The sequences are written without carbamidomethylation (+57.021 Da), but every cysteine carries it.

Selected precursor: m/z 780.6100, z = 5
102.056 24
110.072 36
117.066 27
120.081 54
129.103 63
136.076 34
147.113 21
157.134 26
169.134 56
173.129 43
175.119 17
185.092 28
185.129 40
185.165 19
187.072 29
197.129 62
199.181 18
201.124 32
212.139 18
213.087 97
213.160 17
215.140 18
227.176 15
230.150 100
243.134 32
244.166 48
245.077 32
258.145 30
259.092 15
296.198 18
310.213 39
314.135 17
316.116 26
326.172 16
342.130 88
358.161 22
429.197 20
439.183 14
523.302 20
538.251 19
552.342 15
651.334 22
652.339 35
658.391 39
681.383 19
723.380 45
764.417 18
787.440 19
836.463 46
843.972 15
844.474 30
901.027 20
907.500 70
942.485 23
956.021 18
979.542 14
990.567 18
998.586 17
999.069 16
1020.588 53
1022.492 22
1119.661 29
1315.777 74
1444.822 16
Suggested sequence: AYSPLGSSDRAWRDPDEPVLLEEPVVLALAEKYGR
Posterior probability: 0.90
PTMs: none
Error: +6.0 ppm
Share of listed intensity explained: 42%
Bonds covered: 13 of 34
Taxon: Homo sapiens
Precursor neutral mass: 3898.014 Da
Fragment ions:
102.056 24 imm E
110.072 36 ?
117.066 27 ?
120.081 54 ?
129.103 63 ?
136.076 34 imm Y
147.113 21 ?
157.134 26 ?
169.134 56 ?
173.129 43 ?
175.119 17 y1
185.092 28 ?
185.129 40 ?
185.165 19 ?
187.072 29 ?
197.129 62 ?
199.181 18 ?
201.124 32 ?
212.139 18 ?
213.087 97 ?
213.160 17 ?
215.140 18 ?
227.176 15 ?
230.150 100 ?
243.134 32 ?
244.166 48 ?
245.077 32 ?
258.145 30 internal LGS
259.092 15 ?
296.198 18 internal PVV
310.213 39 internal PVL
314.135 17 ?
316.116 26 ?
326.172 16 internal EPV
342.130 88 internal PDE
358.161 22 ?
429.197 20 ?
439.183 14 internal PDEP
523.302 20 y4
538.251 19 internal PDEPV
552.342 15 internal PVLLE
651.334 22 internal PDEPVL
652.339 35 y5
658.391 39 y12^2
681.383 19 internal PVLLEE
723.380 45 y6
764.417 18 ?
787.440 19 y14^2
836.463 46 y7
843.972 15 y15^2
844.474 30 y15^2 13C
901.027 20 ?
907.500 70 y8
942.485 23 ?
956.021 18 ?
979.542 14 ?
990.567 18 ?
998.586 17 y18^2
999.069 16 ?
1020.588 53 y9
1022.492 22 ?
1119.661 29 y10
1315.777 74 y12
1444.822 16 y13

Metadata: The origin of the sample is Homo sapiens. Conditions of this sample: material: peripheral blood mononuclear cells; treatment: inflammatory stimulation; extract: cytoplasmic protein fraction; method: Q Exactive, shotgun LC-MS/MS. The experiment used HCD for fragmentation.